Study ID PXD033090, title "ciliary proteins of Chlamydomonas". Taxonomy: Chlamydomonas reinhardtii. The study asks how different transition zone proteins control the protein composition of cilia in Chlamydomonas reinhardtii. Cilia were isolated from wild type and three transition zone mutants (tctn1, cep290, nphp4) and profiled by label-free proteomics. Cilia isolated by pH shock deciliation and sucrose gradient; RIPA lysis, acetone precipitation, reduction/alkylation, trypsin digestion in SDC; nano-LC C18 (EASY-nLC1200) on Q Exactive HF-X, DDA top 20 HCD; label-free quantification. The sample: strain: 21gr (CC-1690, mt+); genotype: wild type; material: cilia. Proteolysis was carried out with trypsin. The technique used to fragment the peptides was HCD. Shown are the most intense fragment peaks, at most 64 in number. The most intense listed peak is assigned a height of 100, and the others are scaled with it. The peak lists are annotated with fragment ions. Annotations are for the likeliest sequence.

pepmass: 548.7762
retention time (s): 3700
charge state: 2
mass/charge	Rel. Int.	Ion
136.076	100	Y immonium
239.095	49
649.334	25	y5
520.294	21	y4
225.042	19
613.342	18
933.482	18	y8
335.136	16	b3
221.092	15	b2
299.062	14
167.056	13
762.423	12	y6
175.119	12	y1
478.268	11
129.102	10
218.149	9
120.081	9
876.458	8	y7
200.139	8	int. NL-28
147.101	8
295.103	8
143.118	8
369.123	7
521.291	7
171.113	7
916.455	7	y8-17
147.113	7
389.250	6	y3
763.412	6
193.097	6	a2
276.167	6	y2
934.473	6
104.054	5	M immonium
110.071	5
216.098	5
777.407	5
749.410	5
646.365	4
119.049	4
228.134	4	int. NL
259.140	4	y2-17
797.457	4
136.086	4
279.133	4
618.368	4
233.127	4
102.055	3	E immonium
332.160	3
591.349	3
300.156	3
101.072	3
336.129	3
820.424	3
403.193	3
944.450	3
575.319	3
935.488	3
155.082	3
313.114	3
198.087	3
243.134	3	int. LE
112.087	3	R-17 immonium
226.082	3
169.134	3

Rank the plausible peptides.
YGNLEMITR
Probability correct: 99%

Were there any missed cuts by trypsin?
None present.

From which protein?
Uncharacterized protein (CHLRE_17g702250v5, A0A2K3CP03), residues 50 to 58.

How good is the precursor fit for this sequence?
The m/z calculates to 548.7764, so the error is -0.4 ppm.

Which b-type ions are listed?
b2 and b3.